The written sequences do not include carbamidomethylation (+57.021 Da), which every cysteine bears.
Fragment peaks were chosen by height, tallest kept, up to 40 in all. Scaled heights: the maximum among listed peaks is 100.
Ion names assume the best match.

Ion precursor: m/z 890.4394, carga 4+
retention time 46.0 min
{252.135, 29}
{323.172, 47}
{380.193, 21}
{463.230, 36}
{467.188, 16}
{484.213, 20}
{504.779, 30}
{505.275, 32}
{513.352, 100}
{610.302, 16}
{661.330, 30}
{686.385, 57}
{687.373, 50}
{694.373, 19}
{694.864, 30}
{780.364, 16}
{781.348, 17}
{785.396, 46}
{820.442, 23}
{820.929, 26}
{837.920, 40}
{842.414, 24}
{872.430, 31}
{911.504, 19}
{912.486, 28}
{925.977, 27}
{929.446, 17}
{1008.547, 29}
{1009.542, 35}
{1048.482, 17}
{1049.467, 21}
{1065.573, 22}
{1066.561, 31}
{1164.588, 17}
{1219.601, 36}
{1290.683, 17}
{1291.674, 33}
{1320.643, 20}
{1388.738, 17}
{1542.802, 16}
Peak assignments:
mz,ion
686.385,y6
911.504,y8 +PQ
1008.547,y9 +P
504.779,y9++
1065.573,y10 +G
1291.674,y12 +PQ(+0.98)
1388.738,y13 +P
694.864,y13++
1542.802,y15 +PG
820.442,y16++ +P
925.977,y19++ +PGG
484.213,b5
780.364,b8 +PQA
1048.482,b12
467.188,b5-NH3
252.135,int. GPP
323.172,int. PPQ
380.193,int. GPPQ
463.230,int. PGGPPG
505.275,y9++ M+1
1009.542,y9 M+1
Peptide: SGPQNPQAGPGGPPSGPPQPGGPPGPPQ(+0.98)GPPQPVQQSK [25%] or SGPQNPQAGPGGPPSGPPQPGGPPGPPQGPPQ(+0.98)PVQQSK [25%] or SGPQNPQAGPGGPPSGPPQPGGPPGPPQGPPQPVQQ(+0.98)SK [20%] or SGPQNPQAGPGGPPSGPPQPGGPPGPPQGPPQPVQ(+0.98)QSK [20%] or anything else [10%]
Positional isomers that this scan does not fully resolve.
Observed mass: 3557.728 Da

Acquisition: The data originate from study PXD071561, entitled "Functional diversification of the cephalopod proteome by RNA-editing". Biological source: Doryteuthis pealeii. Multi-protease digestion; acetyl-lysine, ADP-ribosylation remnant (snake venom phosphodiesterase) and ubiquitin remnant enrichments with matching abundance runs; LC-MS/MS on an Orbitrap Exploris 480. Protease: trypsin. The mass spectrometer used was Orbitrap Exploris 480, with HCD as the fragmentation method.